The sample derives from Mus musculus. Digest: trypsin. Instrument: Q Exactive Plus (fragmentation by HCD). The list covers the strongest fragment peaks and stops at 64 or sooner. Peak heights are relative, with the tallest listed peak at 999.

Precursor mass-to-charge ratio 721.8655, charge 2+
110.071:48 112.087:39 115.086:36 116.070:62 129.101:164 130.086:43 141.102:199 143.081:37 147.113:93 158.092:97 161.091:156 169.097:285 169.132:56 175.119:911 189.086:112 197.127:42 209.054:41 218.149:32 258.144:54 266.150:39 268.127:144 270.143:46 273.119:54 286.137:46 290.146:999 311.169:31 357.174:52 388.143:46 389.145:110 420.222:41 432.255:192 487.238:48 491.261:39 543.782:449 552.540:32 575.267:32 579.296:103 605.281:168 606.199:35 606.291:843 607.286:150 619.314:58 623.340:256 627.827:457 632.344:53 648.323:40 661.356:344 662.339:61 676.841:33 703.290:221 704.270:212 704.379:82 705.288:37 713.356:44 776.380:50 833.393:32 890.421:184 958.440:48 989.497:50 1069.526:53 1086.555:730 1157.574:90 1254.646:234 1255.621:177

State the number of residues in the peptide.
Number of residues: 13.

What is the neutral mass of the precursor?
M = (m/z − 1.00728) × 2 = 1441.716 Da.

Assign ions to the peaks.
R-17 immonium 112.087
y1-18 129.101
y1-17 130.086
y1 147.113
a2 161.091
b2 189.086
a3 258.144
PAP internal 266.150
b3-18 268.127
TPA internal 270.143
b3 286.137
PVN internal 311.169
b4 357.174
y3 432.255
y9^2 543.782
y10^2 579.296
y11-17^2 619.314
y11^2 627.827
y5 648.323
p-17^2 713.356
y6 776.380
y7 890.421
y8 989.497
y9-17 1069.526
y9 1086.555
y10 1157.574
y11 1254.646

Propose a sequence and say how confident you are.
STPAPVNQTDREK (99%)

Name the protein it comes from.
Neuron navigator 1 (Nav1, Q8CH77), residues 728 to 740.

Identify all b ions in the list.
b2, b3 and b4.

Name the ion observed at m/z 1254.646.
m/z 1254.646 is due to y11, that is, the last 11 residues (PAPVNQTDREK), charge 1+.